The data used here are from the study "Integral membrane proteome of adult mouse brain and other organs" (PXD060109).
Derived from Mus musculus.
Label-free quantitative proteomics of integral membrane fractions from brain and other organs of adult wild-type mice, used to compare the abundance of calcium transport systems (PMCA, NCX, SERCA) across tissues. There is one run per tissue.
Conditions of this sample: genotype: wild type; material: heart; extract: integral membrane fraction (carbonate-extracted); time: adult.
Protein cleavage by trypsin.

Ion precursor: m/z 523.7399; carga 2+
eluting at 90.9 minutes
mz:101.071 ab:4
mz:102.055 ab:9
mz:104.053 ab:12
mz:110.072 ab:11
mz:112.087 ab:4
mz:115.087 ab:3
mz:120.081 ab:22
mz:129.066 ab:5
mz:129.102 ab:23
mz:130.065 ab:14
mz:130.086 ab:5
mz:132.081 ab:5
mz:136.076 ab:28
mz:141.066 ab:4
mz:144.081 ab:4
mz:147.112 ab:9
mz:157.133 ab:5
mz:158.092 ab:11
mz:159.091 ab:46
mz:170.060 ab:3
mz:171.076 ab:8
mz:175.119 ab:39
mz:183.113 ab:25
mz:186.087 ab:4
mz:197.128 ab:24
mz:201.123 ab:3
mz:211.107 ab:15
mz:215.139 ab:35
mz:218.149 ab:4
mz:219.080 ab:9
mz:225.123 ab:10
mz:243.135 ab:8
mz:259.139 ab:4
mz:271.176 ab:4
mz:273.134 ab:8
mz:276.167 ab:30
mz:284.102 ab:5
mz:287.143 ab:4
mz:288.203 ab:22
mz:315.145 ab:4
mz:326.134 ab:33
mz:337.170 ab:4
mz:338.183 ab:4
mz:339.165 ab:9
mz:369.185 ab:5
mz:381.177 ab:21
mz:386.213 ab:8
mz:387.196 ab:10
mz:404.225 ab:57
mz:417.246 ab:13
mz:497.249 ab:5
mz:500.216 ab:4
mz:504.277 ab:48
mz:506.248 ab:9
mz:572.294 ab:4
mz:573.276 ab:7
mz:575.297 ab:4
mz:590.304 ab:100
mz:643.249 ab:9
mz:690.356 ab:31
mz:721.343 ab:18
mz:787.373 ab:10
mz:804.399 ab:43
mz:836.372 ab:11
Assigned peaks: 175.119 (y1+ +R); 276.167 (y2+ +T); 404.225 (y3+ +Q); 590.304 (y4+ +W); 721.343 (y5+ +M); 836.372 (y6+ +D); 211.107 (b2+ +(pyro)-QV); 326.134 (b3+ +D); 643.249 (b5+ +MW); 158.092 (y1-NH3+); 259.139 (y2-NH3+); 386.213 (y3-H2O+); 387.196 (y3-NH3+); 572.294 (y4-H2O+); 573.276 (y4-NH3+); 287.143 (y4-NH3++); 183.113 (a2+); 315.145 (int. WQ); 101.071 (imm(Q)); 104.053 (imm(M)); 112.087 (imm(R-NH3)); 159.091 (imm(W))
Proposed peptides: {"(pyro)-QVDMWQTR": 0.99}
Molecular formula: C45H67N13O14S
Calculated mass: 1045.4651 Da
Precursor mass error: +0.1 ppm
Matched intensity: 47%
Bonds covered: 6 of 7
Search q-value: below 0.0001
Species: Mus musculus
Another precursor seems to contribute: ELNWSELR [z=2] - 243.135 (b2+); 288.203 (y2+); 417.246 (y3+); 504.277 (y4+); 690.356 (y5+); 804.399 (y6+)